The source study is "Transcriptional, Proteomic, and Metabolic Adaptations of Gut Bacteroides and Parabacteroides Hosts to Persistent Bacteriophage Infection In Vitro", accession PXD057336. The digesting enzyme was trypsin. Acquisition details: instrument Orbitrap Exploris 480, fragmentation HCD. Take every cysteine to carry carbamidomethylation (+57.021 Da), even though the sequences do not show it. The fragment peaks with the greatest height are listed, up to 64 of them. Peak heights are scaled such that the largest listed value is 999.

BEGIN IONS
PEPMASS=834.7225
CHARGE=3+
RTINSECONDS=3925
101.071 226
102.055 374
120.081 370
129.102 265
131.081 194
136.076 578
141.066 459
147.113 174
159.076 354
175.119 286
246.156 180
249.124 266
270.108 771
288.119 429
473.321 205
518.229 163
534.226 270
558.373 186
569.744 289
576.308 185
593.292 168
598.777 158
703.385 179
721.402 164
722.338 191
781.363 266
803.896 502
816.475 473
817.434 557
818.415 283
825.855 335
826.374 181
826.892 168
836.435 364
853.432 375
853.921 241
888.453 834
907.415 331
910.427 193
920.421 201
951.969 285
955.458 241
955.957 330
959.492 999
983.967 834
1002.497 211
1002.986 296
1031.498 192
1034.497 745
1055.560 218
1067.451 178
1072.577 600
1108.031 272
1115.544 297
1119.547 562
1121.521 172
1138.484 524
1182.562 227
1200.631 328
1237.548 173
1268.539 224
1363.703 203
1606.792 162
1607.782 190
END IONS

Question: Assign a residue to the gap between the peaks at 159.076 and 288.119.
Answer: Spacing 129.043 -> glutamate (E), residue mass 129.043.

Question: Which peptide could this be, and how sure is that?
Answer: GTEFTGGM(ox)VGDAYQLAANDDVKAR 99%

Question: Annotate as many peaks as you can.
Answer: 959.492 y9; 888.453 y8; 983.967 y19++; 270.108 b3-H2O; 1034.497 y20++; 1072.577 y10; 136.076 imm. Y; 803.896 y15++; 141.066 b2-H2O; 288.119 b3; 853.432 y16++; 102.055 imm. E; 120.081 imm. F; 159.076 b2; 955.957 y18++ isotope; 1200.631 y11; 175.119 y1; 951.969 y19-CH4SO++; 1108.031 y21++; 249.124 internal-FT; 955.458 y18++; 101.071 imm. Q; 1055.560 y10-NH3; 1002.497 y20-CH4SO++; 473.321 y4; 1363.703 y12; 131.081 a2; 1607.782 y15 isotope; 246.156 y2; 518.229 b5-H2O; 1606.792 y15

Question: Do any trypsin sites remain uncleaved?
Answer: Uncut after K22; total 1.

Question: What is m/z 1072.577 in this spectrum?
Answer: m/z 1072.577 represents y10, namely the last 10 residues (LAANDDVKAR), charge 1+.